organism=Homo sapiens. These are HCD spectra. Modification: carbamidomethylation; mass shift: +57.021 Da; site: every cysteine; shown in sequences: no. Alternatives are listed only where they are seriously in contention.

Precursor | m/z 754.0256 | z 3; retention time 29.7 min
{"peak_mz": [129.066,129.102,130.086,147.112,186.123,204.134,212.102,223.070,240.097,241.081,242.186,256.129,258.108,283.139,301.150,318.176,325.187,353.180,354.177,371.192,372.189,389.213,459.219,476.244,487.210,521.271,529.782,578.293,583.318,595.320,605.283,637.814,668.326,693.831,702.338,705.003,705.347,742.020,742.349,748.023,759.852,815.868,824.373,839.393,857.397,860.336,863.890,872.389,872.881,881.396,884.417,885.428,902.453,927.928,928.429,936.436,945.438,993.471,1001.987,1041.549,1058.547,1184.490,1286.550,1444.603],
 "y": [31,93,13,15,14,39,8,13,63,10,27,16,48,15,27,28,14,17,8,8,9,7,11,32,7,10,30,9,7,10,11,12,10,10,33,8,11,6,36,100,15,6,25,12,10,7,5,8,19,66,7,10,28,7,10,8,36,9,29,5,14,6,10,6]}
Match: Q[Deamidated]QLKNEDETDRPSLESANGK
Confidence in the match: 80%
Could also be: QQ[Deamidated]LKNEDETDRPSLESANGK (prob. 20%)
Too few site-determining ions to place the modification firmly.
From protein: ADP-ribosylation factor-like protein 13B (ARL13B, Q3SXY8); Residues: 326-345
Annotation (top candidate): [(748.023, "precursor-H2O+++"), (129.102, "y1-H2O"), (881.396, "y16++"), (240.097, "b2-H2O"), (258.108, "b2"), (204.134, "y2"), (945.438, "y17++"), (702.338, "y13++"), (476.244, "y5"), (529.782, "y10++"), (1001.987, "y18++"), (902.453, "y9"), (318.176, "y3"), (301.150, "y3-NH3"), (242.186, "int. LK"), (824.373, "y15++"), (872.881, "y16-NH3++"), (353.180, "b3-H2O"), (759.852, "y14++"), (147.112, "y1"), (1058.547, "y10"), (186.123, "y2-H2O"), (130.086, "y1-NH3"), (637.814, "y12++"), (839.393, "b7-H2O"), (605.283, "y6"), (459.219, "y5-NH3"), (595.320, "b5-H2O"), (241.081, "b2-NH3"), (857.397, "b7"), (885.428, "y9-NH3"), (693.831, "y13-NH3++"), (521.271, "y10-NH3++"), (668.326, "y18+++"), (993.471, "y18-NH3++"), (578.293, "y11-H2O++"), (372.189, "y4-NH3"), (936.436, "b16++"), (872.389, "y16-H2O++"), (371.192, "b3"), (487.210, "int. KNED"), (389.213, "y4"), (815.868, "y15-NH3++")]